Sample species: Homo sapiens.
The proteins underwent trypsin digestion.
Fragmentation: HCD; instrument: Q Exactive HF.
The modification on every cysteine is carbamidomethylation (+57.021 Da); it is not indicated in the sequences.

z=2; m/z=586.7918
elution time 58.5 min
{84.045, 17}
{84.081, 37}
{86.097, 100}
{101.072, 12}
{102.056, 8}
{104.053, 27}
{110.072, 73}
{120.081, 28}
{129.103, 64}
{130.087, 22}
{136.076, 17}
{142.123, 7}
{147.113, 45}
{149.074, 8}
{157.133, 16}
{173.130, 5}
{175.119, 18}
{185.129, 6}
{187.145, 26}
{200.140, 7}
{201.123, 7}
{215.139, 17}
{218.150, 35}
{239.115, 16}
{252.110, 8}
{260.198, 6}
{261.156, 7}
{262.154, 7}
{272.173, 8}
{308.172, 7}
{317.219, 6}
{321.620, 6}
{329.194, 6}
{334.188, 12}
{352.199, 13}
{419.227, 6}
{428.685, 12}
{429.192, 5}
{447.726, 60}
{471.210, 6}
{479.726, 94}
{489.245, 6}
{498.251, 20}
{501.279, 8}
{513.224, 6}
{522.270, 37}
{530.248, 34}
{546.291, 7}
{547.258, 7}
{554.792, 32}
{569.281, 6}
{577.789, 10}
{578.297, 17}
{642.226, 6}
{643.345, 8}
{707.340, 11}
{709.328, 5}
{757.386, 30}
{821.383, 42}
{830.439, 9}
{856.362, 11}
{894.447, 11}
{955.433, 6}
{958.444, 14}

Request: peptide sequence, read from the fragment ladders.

The uncharged mass of the precursor at m/z 586.7918 (2+) is 1171.569 Da.

In the y series, reading runs from the C-terminus and begins at water plus a proton (19.018):
y1 147.113: +128.095 = K
y2 218.150: +71.037 = A
y3 317.219: +99.069 = V
y5 578.297: +261.078 = a gap, perhaps C(+57.02) + T, or M(+15.99) + N
y6 707.340: +129.043 = E
y7 821.383: +114.043 = N
y8 958.444: +137.061 = H
Subtract the last y ion from the whole peptide (MH+): 214.13 = a gap, perhaps L/I + T

Start at 1.007 (a proton) and follow the b series from the N-terminus:
b2 215.139: +214.132 = a gap, perhaps L/I + T
b3 352.199: +137.060 = H
b? 709.328: +357.129 = a gap (residues unknown)
b? 856.362: +147.034 = M(+15.99)
b? 955.433: +99.071 = V
MH+ minus water minus the last b ion: 199.13 = a gap, perhaps A + K

Joining the ladders at b 709.328 and y 578.297: 114.04 = N

From these steps alone: <214.132>HNENM[Oxidation]VAK.

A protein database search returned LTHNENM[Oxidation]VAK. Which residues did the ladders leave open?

LT weighs 214.132, for the gap of 214.132.
Whole peptide: calculated 1171.566 Da, measured 1171.569.

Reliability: 99%
Annotated peaks: 84.045 is immonium E-H2O, 84.081 is immonium K-NH3, 86.097 is immonium L/I, 102.056 is immonium E, 104.053 is immonium M, 110.072 is immonium H, 129.103 is y1-H2O, 130.087 is y1-NH3, 147.113 is y1, 187.145 is a2, 200.140 is y2-H2O, 201.123 is y2-NH3, 215.139 is b2, 218.150 is y2, 239.115 is int TH, 252.110 is int HN, 317.219 is y3, 334.188 is b3-H2O, 352.199 is b3, 428.685 is b7++, 447.726 is y8-CH4SO++, 471.210 is y8-NH3++, 479.726 is y8++, 498.251 is y9-CH4SO++, 530.248 is y9++, 554.792 is precursor-CH4SO++, 577.789 is precursor-H2O++, 578.297 is y5, 643.345 is y6-CH4SO, 707.340 is y6, 709.328 is b6, 757.386 is y7-CH4SO, 821.383 is y7, 856.362 is b7, 894.447 is y8-CH4SO, 955.433 is b8, 958.444 is y8